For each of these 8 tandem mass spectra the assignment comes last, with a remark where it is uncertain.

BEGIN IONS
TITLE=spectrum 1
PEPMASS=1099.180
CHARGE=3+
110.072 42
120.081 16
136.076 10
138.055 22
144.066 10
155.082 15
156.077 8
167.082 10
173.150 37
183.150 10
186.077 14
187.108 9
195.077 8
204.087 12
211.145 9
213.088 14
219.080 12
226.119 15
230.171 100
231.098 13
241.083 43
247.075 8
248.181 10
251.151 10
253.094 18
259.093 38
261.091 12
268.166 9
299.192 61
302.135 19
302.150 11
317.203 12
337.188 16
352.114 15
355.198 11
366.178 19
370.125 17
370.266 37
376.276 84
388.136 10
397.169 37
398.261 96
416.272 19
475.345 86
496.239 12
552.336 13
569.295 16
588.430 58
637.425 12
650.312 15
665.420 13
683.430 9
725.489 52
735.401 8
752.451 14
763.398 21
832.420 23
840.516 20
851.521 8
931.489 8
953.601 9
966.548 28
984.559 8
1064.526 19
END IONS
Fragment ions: 110.072 (immonium H) | 155.082 (int PG) | 187.108 (int SV) | 219.080 (int DM-CO) | 230.171 (cleaved tag) | 231.098 (int EE-CO) | 241.083 (int EE-H2O) | 247.075 (int DM) | 251.151 (int HL) | 253.094 (int DH) | 259.093 (int EE) | 261.091 (int ME) | 268.166 (int PGL) | 302.135 (int SVD) | 355.198 (int PGLS) | 366.178 (int IDH) | 370.125 (int EEE-H2O) | 376.276 (y1) | 388.136 (int EEE) | 397.169 (b1) | 398.261 (b2-H3PO4) | 475.345 (y2) | 496.239 (b2) | 552.336 (b4-H3PO4) | 569.295 (int PGLSVD) | 588.430 (y3) | 650.312 (b4) | 665.420 (b5-H3PO4) | 725.489 (y4) | 735.401 (a5) | 752.451 (b6-H3PO4) | 763.398 (b5) | 832.420 (b6-H2O) | 840.516 (y5) | 851.521 (b7-H3PO4) | 931.489 (b7-H2O) | 953.601 (y6) | 966.548 (b8-H3PO4) | 1064.526 (b8)
Top candidate: [TMT6plex]-S[Phospho]VPGLSVDMEEEEEEEEDIDHLVK[TMT6plex] [99%]
Intensity explained: 72%
Bond coverage: 11 of 23

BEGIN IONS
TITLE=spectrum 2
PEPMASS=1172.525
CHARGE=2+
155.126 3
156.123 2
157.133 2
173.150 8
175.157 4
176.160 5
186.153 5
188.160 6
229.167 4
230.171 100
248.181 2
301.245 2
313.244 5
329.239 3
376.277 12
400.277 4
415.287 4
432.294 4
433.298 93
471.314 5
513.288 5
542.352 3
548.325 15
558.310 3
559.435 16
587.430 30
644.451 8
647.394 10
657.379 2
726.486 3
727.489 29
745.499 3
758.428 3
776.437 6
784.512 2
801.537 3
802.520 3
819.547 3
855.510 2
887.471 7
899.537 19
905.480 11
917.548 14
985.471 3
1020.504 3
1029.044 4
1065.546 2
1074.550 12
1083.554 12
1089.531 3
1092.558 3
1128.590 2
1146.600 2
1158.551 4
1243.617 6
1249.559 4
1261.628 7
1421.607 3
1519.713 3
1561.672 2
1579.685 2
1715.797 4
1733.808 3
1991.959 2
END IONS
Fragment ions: 230.171 (cleaved tag) | 376.277 (y1) | 415.287 (y2-H2O) | 433.298 (y2) | 548.325 (y3) | 559.435 (a1) | 587.430 (b1) | 644.451 (b2) | 647.394 (y4) | 727.489 (b3-H3PO4) | 758.428 (y5-H2O) | 776.437 (y5) | 784.512 (b4-H3PO4) | 887.471 (y6-H2O) | 899.537 (b5-H3PO4) | 905.480 (y6) | 1020.504 (y7) | 1089.531 (y8-H3PO4) | 1249.559 (y9-H3PO4)
Top candidate: [TMT6plex]-K[TMT6plex]GT[Phospho]GDC[Carbamidomethyl]S[Phospho]DEEVDGK[TMT6plex] [99%]
Intensity explained: 67%
Bond coverage: 9 of 13

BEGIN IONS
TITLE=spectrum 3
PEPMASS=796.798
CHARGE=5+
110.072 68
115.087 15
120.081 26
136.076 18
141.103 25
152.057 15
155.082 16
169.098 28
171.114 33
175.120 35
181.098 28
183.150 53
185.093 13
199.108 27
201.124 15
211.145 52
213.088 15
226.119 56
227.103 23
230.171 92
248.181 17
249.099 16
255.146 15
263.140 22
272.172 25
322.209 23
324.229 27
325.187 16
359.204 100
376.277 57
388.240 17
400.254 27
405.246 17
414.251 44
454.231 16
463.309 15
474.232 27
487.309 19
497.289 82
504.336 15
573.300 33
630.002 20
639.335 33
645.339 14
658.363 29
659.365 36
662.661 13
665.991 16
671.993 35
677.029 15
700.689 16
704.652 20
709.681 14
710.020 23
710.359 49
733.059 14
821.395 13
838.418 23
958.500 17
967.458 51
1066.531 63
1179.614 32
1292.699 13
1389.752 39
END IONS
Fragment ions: 110.072 (immonium H) | 141.103 (int PA-CO) | 155.082 (int GP) | 169.098 (int PA) | 171.114 (int AV) | 175.120 (y1) | 183.150 (int LP-CO) | 185.093 (int PS) | 199.108 (int PE-CO) | 211.145 (int LP) | 227.103 (int PE) | 230.171 (cleaved tag) | 255.146 (y2-NH3) | 272.172 (y2) | 322.209 (b4++) | 324.229 (int PLL) | 359.204 (y3) | 388.240 (b2) | 405.246 (b6-H3PO4++) | 454.231 (b6++) | 474.232 (y4) | 487.309 (b3) | 497.289 (b8-H3PO4++) | 573.300 (y5) | 710.359 (y6) | 821.395 (y7-NH3) | 838.418 (y7) | 967.458 (y8) | 1066.531 (y9) | 1179.614 (y10) | 1292.699 (y11) | 1389.752 (y12)
Top candidate: [TMT6plex]-SAVRPS[Phospho]PSPERSSTGPELPAPT[Phospho]PLLVEQHVDSPR [25%]; [TMT6plex]-SAVRPSPS[Phospho]PERSSTGPELPAPT[Phospho]PLLVEQHVDSPR [15%]; [TMT6plex]-SAVRPS[Phospho]PS[Phospho]PERSSTGPELPAPTPLLVEQHVDSPR [10%]; [TMT6plex]-SAVRPS[Phospho]PSPERSS[Phospho]TGPELPAPTPLLVEQHVDSPR [10%]; anything else [40%]

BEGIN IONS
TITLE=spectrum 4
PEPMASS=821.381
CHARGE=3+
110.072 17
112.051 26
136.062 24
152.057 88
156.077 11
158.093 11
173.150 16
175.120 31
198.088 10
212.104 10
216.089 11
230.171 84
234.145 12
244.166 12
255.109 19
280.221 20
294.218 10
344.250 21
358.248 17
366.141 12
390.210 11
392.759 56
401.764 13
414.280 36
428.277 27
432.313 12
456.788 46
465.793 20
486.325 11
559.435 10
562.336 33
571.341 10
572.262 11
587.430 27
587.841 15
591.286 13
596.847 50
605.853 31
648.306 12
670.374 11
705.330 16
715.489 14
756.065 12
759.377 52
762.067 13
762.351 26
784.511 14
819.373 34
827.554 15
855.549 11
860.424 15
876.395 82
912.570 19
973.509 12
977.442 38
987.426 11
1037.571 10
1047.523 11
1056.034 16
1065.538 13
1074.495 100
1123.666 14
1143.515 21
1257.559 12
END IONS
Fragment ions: 158.093 (y1-NH3) | 175.120 (y1) | 212.104 (int PN) | 230.171 (cleaved tag) | 294.218 (b1++) | 358.248 (b2++) | 390.210 (y4) | 392.759 (b3-H3PO4++) | 428.277 (b4-H3PO4++) | 456.788 (b5-H3PO4++) | 559.435 (a1) | 562.336 (b7-H3PO4++) | 572.262 (y15-H3PO4++) | 587.430 (b1) | 591.286 (y7) | 648.306 (y8) | 705.330 (y9) | 715.489 (b2) | 762.351 (y10) | 784.511 (b3-H3PO4) | 819.373 (y11) | 855.549 (b4-H3PO4) | 876.395 (y12) | 912.570 (b5-H3PO4) | 977.442 (y13) | 1074.495 (y14) | 1123.666 (b7-H3PO4) | 1143.515 (y15-H3PO4) | 1257.559 (y16-H3PO4)
Top candidate: [TMT6plex]-K[TMT6plex]QS[Phospho]AGPNS[Phospho]PTGGGGGGGSGGTR [98%]
Intensity explained: 54%
Bond coverage: 12 of 21

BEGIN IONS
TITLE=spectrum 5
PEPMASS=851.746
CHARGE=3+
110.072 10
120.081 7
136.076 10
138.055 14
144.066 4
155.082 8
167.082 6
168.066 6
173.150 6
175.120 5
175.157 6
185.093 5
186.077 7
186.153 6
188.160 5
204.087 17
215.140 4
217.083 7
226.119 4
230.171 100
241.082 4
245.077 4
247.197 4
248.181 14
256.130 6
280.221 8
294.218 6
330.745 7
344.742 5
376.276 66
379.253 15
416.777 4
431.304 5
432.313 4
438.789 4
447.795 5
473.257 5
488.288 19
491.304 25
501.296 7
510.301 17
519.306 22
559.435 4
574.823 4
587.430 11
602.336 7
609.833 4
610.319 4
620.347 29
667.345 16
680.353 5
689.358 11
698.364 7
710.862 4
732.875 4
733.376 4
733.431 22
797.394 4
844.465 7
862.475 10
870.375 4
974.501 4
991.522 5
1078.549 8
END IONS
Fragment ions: 120.081 (immonium F) | 217.083 (int SE) | 230.171 (cleaved tag) | 245.077 (int DE) | 294.218 (b1++) | 344.742 (b2++) | 376.276 (y1) | 379.253 (b3-H3PO4++) | 491.304 (y2) | 510.301 (b5-H3PO4++) | 559.435 (a1) | 574.823 (b6-H3PO4++) | 587.430 (b1) | 602.336 (y3-H2O) | 620.347 (y3) | 689.358 (b8-H3PO4++) | 732.875 (b9-H3PO4++) | 733.376 (b9-H3PO4++ isotope) | 733.431 (y4) | 797.394 (b10-H3PO4++) | 844.465 (y5-H2O) | 862.475 (y5) | 991.522 (y6) | 1078.549 (y7)
Top candidate: [TMT6plex]-K[TMT6plex]TS[Phospho]FDENDSEELEDK[TMT6plex] [95%]
Intensity explained: 57%
Bond coverage: 9 of 14

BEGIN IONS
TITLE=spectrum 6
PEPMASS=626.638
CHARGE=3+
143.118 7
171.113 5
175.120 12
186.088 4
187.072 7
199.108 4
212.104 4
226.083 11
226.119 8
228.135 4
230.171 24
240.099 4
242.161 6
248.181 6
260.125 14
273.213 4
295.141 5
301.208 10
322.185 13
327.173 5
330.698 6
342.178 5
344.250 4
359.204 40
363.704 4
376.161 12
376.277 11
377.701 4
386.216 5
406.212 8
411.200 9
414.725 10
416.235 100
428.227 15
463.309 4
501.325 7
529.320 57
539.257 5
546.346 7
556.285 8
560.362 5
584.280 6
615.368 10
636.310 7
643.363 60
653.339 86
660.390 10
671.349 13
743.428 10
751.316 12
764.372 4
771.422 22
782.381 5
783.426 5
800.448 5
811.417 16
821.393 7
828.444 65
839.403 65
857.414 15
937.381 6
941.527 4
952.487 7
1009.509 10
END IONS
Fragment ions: 143.118 (int GI-CO) | 171.113 (int GI) | 175.120 (y1) | 186.088 (int QG) | 187.072 (int GE) | 226.119 (int PQ) | 228.135 (int LN) | 230.171 (cleaved tag) | 273.213 (a1) | 301.208 (b1) | 327.173 (y6-H3PO4++) | 342.178 (y3-NH3) | 359.204 (y3) | 376.161 (y6++) | 416.235 (b2) | 428.227 (y4-H3PO4) | 501.325 (a3) | 529.320 (b3) | 556.285 (y5-H3PO4) | 615.368 (a4) | 643.363 (b4) | 653.339 (y6-H3PO4) | 743.428 (a5) | 751.316 (y6) | 771.422 (b5) | 782.381 (y7-H3PO4) | 800.448 (a6) | 811.417 (b6-NH3) | 828.444 (b6) | 839.403 (y8-H3PO4) | 937.381 (y8) | 941.527 (b7) | 952.487 (y9-H3PO4) | 1009.509 (y10-H3PO4)
Top candidate: [TMT6plex]-ADLNQGIGEPQS[Phospho]PSR [99%]
Intensity explained: 77%
Bond coverage: 10 of 14

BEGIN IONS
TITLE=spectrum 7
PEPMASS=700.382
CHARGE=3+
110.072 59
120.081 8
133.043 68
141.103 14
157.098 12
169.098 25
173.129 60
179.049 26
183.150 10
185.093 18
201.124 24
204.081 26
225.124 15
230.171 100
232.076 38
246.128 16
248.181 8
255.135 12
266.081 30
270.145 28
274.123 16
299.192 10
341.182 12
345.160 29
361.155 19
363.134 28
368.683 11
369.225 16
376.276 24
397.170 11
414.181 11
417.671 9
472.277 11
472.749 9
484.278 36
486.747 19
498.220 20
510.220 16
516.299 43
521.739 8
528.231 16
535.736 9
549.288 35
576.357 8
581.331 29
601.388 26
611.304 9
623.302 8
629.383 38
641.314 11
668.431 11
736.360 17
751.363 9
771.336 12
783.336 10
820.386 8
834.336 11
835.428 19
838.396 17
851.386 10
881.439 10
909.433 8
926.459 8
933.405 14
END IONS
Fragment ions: nothing assigned
Top candidate: unknown

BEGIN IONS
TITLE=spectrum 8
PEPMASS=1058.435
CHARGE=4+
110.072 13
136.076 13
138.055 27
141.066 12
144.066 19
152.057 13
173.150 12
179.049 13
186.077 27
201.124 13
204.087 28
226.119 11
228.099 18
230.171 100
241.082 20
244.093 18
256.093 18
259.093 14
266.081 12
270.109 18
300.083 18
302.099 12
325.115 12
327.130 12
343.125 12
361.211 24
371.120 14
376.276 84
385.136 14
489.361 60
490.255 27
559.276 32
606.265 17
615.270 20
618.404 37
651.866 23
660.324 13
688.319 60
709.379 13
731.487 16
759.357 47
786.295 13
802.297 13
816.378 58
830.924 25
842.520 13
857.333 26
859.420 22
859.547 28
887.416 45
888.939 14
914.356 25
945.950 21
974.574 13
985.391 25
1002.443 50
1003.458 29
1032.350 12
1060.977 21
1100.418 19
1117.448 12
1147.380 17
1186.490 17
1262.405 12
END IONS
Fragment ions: 230.171 (cleaved tag) | 241.082 (int EE-H2O) | 244.093 (int NE) | 259.093 (int EE) | 302.099 (int ADD) | 361.211 (b1) | 376.276 (y1) | 489.361 (y2) | 490.255 (b2) | 559.276 (b3-H3PO4) | 618.404 (y3) | 651.866 (y9++) | 688.319 (b4-H3PO4) | 709.379 (y10++) | 731.487 (y4) | 759.357 (b5-H3PO4) | 786.295 (b4) | 816.378 (b6-H3PO4) | 830.924 (y12++) | 842.520 (y5-NH3) | 857.333 (b5) | 859.547 (y5) | 887.416 (b7-H3PO4) | 914.356 (b6) | 945.950 (y14++) | 974.574 (y6) | 985.391 (b7) | 1002.443 (b8-H3PO4) | 1003.458 (y15++) | 1060.977 (y16++) | 1100.418 (b8)
Top candidate: [TMT6plex]-MES[Phospho]EAGADDS[Phospho]AEEGDLLDDDDNEDRGDDQLELK[TMT6plex] as its M+1 isotope [99%]
Intensity explained: 66%
Bond coverage: 19 of 32

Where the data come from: Source species: Mus musculus. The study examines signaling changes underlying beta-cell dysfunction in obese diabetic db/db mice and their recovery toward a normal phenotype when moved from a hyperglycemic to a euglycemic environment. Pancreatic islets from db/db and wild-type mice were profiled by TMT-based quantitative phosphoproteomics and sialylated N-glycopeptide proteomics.